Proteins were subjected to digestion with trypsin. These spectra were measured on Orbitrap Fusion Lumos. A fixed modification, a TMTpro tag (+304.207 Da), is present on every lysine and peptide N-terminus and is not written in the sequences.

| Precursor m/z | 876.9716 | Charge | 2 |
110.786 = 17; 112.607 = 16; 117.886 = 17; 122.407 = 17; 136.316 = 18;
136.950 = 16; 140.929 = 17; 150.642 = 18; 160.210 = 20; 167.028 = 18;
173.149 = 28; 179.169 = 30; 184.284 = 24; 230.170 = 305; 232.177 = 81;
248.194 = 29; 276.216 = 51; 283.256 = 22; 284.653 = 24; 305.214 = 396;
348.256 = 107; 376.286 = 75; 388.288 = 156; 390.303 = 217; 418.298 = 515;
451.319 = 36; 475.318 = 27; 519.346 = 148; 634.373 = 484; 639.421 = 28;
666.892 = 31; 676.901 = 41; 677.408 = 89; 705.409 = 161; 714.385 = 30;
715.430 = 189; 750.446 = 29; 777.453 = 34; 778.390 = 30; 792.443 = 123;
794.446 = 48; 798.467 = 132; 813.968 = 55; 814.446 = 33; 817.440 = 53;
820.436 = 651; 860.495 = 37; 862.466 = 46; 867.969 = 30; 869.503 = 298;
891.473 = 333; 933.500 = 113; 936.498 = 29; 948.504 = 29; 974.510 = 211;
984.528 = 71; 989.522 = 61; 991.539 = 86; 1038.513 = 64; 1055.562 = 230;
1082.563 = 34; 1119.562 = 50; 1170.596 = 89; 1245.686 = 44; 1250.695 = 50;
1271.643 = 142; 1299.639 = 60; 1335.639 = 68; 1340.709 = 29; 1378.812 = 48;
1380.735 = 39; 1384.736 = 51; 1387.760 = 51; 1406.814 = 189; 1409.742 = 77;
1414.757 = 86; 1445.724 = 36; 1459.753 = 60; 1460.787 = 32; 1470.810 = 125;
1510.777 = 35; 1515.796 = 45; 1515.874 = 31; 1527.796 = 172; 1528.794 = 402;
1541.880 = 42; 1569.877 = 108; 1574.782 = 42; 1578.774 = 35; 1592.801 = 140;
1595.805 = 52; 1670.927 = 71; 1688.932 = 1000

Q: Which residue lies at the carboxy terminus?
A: Threonine (T).

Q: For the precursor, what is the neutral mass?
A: 1751.929 Da, found by subtracting 1.00728 from the m/z and multiplying the difference by 2.

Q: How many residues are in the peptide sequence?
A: 10 residues long.

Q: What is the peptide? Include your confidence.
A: LTDADAM(ox)KYT
Assignment confidence: near certain

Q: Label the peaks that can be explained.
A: 820.436 [b5], 418.298 [b1], 634.373 [b3], 305.214 [whole tag], 891.473 [b6], 869.503 [y5-CH4SO], 1055.562 [y7-CH4SO], 390.303 [a1], 974.510 [b7-CH4SO], 1406.814 [b8-CH4SO], 715.430 [y3], 705.409 [b4], 519.346 [b2], 1271.643 [y9-CH4SO], 798.467 [y4-CH4SO], 1470.810 [b8], 792.443 [a5], 933.500 [y5], 1569.877 [b9-CH4SO], 1170.596 [y8-CH4SO], 984.528 [y6-CH4SO], 1335.639 [y9], 1038.513 [b7], 817.440 [b9²⁺], 1119.562 [y7], 862.466 [y4], 814.446 [int(AM(ox)KY)], 867.969 [precursor-H2O²⁺]